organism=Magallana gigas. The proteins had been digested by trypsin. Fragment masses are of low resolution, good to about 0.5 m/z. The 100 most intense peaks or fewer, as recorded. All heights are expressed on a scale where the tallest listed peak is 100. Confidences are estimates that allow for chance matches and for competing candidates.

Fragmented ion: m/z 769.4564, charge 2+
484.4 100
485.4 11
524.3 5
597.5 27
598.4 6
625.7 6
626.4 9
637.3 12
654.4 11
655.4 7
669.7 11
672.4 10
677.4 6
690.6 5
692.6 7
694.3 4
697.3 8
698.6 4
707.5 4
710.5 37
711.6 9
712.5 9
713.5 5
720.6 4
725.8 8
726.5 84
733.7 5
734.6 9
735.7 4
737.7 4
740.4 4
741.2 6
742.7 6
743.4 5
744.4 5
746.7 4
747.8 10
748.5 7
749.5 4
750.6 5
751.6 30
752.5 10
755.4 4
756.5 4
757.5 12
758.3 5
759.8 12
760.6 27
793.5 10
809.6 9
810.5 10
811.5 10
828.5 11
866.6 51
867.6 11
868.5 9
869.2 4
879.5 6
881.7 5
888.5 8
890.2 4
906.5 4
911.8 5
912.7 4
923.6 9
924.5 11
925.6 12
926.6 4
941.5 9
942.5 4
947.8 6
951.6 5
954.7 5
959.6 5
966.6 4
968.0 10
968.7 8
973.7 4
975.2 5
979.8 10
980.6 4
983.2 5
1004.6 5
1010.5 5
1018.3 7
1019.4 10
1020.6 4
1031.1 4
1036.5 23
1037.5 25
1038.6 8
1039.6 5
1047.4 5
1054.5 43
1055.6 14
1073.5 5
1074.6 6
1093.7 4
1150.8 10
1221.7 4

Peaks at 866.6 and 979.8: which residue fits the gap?
The separation is 113.2, consistent with leucine or isoleucine (L/I) at residue mass 113.1.

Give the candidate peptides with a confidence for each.
ASGTAGNLGVLIPVIR
Certainty: very strong, 99%

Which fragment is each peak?
ion	m/z
y4	484.4
y4 iso1	485.4
y5	597.5
y5 iso1	598.4
b8-H2O	654.4
b8	672.4
y6	710.5
y6 iso1	711.6
b9-NH3	712.5
b9-NH3 iso1	713.5
precursor-H2O++	760.6
y7	809.6
b10-H2O	810.5
b10	828.5
y8	866.6
y8 iso1	867.6
b11-H2O	923.6
b11-NH3	924.5
b11	941.5
b11 iso1	942.5
y9	979.8
y9 iso1	980.6
b12-NH3	1037.5
b12-NH3 iso1	1038.6
b12	1054.5
b12 iso1	1055.6
y10	1093.7
y11	1150.8
y12	1221.7

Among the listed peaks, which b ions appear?
b8, b10, b11 and b12.

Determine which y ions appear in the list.
y4, y5, y6, y7, y8, y9, y10, y11 and y12.